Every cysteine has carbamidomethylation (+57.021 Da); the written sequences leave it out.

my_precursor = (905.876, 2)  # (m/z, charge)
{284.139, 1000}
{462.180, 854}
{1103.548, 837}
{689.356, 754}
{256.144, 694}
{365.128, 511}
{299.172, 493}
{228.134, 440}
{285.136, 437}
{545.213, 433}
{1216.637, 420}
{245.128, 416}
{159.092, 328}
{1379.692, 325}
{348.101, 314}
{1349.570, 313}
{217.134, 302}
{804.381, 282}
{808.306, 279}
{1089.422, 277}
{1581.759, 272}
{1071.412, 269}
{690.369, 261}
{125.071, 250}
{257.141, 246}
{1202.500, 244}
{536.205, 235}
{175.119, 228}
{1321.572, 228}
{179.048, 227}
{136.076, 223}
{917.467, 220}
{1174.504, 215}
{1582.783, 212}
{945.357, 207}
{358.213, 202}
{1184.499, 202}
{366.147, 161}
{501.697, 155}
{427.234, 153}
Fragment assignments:
179.048 y1 +C
365.128 y2 +W
462.180 y3 +P
285.136 b2 +HF
808.306 b6
945.357 b7 +H
501.697 b8++ +G
1089.422 b9 +S
545.213 b9++
1202.500 b10 +I
1349.570 b11 +F
1071.412 b9-H2O
536.205 b9-H2O++
1184.499 b10-H2O
257.141 a2
1174.504 a10
1321.572 a11
358.213 IFP internal
159.092 imm W
First choice: HFDCTFHGSIFPWC
Confidence in the match: high
Mods: only the fixed ones
Monoisotopic mass: 1809.7392 Da
Share of listed intensity explained: 42%
Cleavages seen: 9 of 13
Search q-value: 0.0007

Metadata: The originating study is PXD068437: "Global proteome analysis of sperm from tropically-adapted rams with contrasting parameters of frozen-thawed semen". The sample derives from Ovis aries. Sample conditions: strain: hair sheep. Digestion enzyme: trypsin. Run on Q Exactive Plus.